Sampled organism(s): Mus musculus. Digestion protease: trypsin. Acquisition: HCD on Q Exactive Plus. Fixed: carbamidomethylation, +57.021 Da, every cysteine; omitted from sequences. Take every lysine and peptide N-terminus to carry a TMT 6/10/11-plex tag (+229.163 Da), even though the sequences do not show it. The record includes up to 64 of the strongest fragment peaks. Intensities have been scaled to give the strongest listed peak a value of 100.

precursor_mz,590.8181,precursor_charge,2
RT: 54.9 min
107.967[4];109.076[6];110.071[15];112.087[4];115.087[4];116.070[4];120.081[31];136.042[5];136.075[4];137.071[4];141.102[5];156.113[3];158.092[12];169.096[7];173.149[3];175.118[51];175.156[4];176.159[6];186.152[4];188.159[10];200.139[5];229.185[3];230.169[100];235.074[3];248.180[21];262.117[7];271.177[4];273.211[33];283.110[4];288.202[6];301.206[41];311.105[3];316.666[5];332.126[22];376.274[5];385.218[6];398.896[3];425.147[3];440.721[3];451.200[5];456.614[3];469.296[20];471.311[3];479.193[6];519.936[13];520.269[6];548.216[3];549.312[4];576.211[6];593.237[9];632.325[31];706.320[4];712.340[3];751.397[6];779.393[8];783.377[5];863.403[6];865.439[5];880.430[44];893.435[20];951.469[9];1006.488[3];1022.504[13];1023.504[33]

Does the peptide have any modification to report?
Yes, this peptide carries dioxidation on M4.

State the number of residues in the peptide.
Residue count: 8.

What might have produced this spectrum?
APAM[Dioxidation]FNIR
Probability: 90%

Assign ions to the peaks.
175.118 (y1), 288.202 (y2), 549.312 (y4), 712.340 (y5), 783.377 (y6), 880.430 (y7), 440.721 (y7 2+), 301.206 (b1), 469.296 (b3), 632.325 (b4), 779.393 (b5), 893.435 (b6), 158.092 (y1-NH3), 271.177 (y2-NH3), 385.218 (y3-NH3), 863.403 (y7-NH3), 273.211 (a1), 751.397 (a5), 865.439 (a6), 141.102 (internal PA-CO), 169.096 (internal PA), 235.074 (internal AM[Dioxidation]), 262.117 (internal FN), 283.110 (internal M[Dioxidation]F-CO), 311.105 (internal M[Dioxidation]F), 332.126 (internal PAM[Dioxidation]), 425.147 (internal M[Dioxidation]FN), 479.193 (internal PAM[Dioxidation]F), 593.237 (internal PAM[Dioxidation]FN), 706.320 (internal PAM[Dioxidation]FNI), 112.087 (imm(R-NH3)), 120.081 (imm(F)), 230.169 (intact tag)